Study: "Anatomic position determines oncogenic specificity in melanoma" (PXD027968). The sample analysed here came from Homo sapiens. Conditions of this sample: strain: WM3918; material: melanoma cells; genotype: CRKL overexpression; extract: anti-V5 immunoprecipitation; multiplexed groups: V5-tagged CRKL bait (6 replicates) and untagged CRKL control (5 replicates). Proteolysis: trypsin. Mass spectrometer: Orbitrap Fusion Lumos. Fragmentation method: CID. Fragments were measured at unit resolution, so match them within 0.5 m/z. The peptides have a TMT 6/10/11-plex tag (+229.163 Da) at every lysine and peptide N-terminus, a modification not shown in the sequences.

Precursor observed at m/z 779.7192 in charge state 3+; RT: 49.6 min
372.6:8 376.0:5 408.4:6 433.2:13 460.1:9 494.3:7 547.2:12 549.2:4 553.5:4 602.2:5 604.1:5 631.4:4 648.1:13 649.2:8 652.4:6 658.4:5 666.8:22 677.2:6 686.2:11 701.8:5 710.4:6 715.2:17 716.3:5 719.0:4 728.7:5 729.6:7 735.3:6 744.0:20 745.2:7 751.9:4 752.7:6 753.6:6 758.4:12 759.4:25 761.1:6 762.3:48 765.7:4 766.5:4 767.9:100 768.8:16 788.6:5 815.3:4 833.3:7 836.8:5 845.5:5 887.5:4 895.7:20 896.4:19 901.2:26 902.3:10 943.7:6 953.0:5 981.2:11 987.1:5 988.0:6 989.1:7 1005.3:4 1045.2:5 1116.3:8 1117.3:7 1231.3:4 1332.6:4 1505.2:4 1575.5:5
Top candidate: TEPSAWSQDTGDANTNGK
Confidence: 99%
Mods: only the fixed ones; Explained intensity: 44%; Bond coverage: 12 of 17; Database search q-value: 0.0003; Observed mass: 2336.136 Da
Peak annotations: 376.0 (y1), 433.2 (y2), 460.1 (b2), 547.2 (y3), 553.5 (y9^2), 602.2 (y10-H2O^2), 648.1 (y4), 666.8 (b10^2), 686.2 (b11-H2O^2), 715.2 (b5), 716.3 (b5 13C), 752.7 (b12^2), 762.3 (y5), 815.3 (y6-H2O), 833.3 (y6), 895.7 (b15^2), 901.2 (b6), 902.3 (b6 13C), 943.7 (b16-H2O^2), 953.0 (b16^2), 981.2 (b17^2), 1005.3 (y8), 1116.3 (b8), 1117.3 (b8 13C), 1231.3 (b9), 1332.6 (b10), 1575.5 (b13)